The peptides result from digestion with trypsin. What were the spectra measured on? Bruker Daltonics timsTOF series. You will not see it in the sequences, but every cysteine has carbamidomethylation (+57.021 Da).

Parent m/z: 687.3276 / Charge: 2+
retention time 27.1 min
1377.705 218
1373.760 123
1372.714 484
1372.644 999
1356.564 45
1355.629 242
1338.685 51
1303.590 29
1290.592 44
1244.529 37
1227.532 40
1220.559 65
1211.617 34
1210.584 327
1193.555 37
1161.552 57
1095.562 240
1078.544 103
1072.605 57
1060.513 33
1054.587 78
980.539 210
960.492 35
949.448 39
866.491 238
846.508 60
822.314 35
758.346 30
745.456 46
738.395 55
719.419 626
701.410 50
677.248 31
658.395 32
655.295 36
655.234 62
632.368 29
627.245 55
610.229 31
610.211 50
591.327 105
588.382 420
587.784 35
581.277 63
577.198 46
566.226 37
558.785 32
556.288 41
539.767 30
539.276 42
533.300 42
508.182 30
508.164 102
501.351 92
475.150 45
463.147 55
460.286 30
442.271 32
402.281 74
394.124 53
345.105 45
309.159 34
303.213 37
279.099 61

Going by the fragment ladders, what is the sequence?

Charge 2+ and m/z 687.3276 put the neutral mass of the precursor at 1372.641 Da.

y series, reading in from the C-terminus, initial value water plus a proton (19.018):
y2 303.213: +284.195 = a gap that could be K + R
y3 402.281: +99.068 = V
y4 501.351: +99.070 = V
y5 588.382: +87.031 = S
y6 719.419: +131.037 = M
y7 866.491: +147.072 = F
y8 980.539: +114.048 = N
y9 1095.562: +115.023 = D
y10 1210.584: +115.022 = D
Beyond the last y ion, up to the whole peptide (MH+): 163.06 = Y

Here is the b series, read from the N-terminus and starting from a proton (1.007):
b2 279.099: +278.092 = a gap that could be D + Y, or F + M, or M + M(+15.99)
b3 394.124: +115.025 = D
b4 508.164: +114.040 = N
b5 655.234: +147.070 = F
b 1227.532: +572.298 = residues not identified by this step
Interval from the last b ion to the full peptide (MH+ less H2O): 128.11 = K

b 1227.532 plus y 303.213 differs from the neutral mass plus two protons by 156.09 = R

The peptide in the match is YDDNFMSVVRK, at 1372.645 Da by calculation.

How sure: very high, 99%
Peak labels: b2 279.099 | y2 303.213 | int. DDN 345.105 | b3 394.124 | y3 402.281 | y4 501.351 | b4 508.164 | int. DNFM 508.182 | y9-H2O^2 539.276 | y9-NH3^2 539.767 | y5 588.382 | b5 655.234 | y6-H2O 701.410 | y6 719.419 | y7 866.491 | y8 980.539 | y9-NH3 1078.544 | y9 1095.562 | y10-NH3 1193.555 | y10 1210.584 | b10 1227.532